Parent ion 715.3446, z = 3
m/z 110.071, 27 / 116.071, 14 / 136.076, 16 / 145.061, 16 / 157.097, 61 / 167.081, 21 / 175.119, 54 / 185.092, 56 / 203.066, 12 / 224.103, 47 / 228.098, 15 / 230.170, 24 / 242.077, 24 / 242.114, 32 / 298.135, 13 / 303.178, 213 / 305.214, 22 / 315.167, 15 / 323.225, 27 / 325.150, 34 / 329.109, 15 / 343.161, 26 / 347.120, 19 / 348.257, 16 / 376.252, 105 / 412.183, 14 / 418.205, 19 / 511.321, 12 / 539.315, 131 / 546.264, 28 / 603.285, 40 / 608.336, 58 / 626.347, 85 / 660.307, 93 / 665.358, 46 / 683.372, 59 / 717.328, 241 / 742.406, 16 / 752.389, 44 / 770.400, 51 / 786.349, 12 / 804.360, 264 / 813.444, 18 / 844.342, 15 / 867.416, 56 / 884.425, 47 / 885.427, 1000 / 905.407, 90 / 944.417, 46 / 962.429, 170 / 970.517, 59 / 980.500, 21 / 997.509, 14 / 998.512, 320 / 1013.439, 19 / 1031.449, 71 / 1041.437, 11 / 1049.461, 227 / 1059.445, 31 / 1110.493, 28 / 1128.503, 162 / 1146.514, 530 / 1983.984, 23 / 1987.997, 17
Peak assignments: 175.119 [y1 +R] | 303.178 [y3 +GA] | 418.205 [y4 +D] | 546.264 [y6 +GA] | 603.285 [y7 +G] | 660.307 [y8 +G] | 717.328 [y9 +G] | 804.360 [y10 +S] | 905.407 [y11 +T] | 962.429 [y12 +G] | 1049.461 [y13 +S] | 1146.514 [y14 +P] | 376.252 [b1 +(+304.21)-A] | 539.315 [b2 +Y] | 626.347 [b3 +S] | 683.372 [b4 +G] | 770.400 [b5 +S] | 885.427 [b6 +D] | 998.512 [b7 +L] | 786.349 [y10-H2O] | 944.417 [y12-H2O] | 1031.449 [y13-H2O] | 1128.503 [y14-H2O] | 608.336 [b3-H2O] | 665.358 [b4-H2O] | 752.389 [b5-H2O] | 867.416 [b6-H2O] | 980.500 [b7-H2O] | 348.257 [a1] | 511.321 [a2] | 742.406 [a5] | 970.517 [a7] | 145.061 [internal SG] | 157.097 [internal PS-CO] | 167.081 [internal PS-H2O] | 185.092 [internal PS] | 203.066 [internal SD] | 224.103 [internal PSG-H2O] | 242.114 [internal PSG] | 343.161 [internal PSGT] | 347.120 [internal SGSD] | 136.076 [immonium Y] | 305.214 [tag ion]
Top hit: (+304.21)-AYSGSDLPSGTSGGGGADGAR - 99%
Mods: a TMTpro tag on the N-terminus
Share of listed intensity explained: 91%
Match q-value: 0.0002

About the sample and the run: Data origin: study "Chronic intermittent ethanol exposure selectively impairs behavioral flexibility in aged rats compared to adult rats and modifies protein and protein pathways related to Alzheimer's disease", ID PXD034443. Taxonomy: Rattus norvegicus. Experimental condition: material: hippocampus; time: young adult (8 weeks old at start); tmt mix: ethanol gavage and water gavage rats; fraction: 14. Digested with trypsin. Source instrument: Q Exactive HF.